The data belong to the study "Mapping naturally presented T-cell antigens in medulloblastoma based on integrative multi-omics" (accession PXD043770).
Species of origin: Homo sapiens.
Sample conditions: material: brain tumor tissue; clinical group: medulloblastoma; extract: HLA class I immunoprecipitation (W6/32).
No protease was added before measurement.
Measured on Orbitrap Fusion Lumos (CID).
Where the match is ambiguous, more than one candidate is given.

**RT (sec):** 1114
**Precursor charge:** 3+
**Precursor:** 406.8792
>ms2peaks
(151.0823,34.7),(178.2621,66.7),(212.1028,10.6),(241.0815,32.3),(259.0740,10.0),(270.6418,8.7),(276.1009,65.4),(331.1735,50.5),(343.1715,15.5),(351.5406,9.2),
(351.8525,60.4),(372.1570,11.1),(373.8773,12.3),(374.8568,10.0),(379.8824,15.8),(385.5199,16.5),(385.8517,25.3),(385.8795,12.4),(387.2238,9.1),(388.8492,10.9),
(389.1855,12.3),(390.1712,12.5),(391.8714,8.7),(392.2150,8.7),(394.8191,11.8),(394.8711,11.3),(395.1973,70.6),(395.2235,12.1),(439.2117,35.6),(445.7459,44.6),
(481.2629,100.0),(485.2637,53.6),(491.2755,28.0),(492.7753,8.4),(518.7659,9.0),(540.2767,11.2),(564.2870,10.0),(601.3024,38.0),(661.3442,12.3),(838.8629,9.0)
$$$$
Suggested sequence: QEATKPNRQF - very high
Mods: none
Molecular formula: C52H83N17O17
Bonds covered: 5 of 9
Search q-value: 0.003
Protein match: Succinate dehydrogenase assembly factor 3, mitochondrial (SDHAF3, Q9NRP4)
Species: Homo sapiens
Measured neutral mass: 1217.616 Da
Annotated peaks:
b2-NH3 241.0815
b5-H2O++ 270.6418
y5++ 331.1735
y6++ 395.2235
y7++ 445.7459
y8++ 481.2629
b9-NH3++ 518.7659
b5-H2O 540.2767
y4 564.2870
y5 661.3442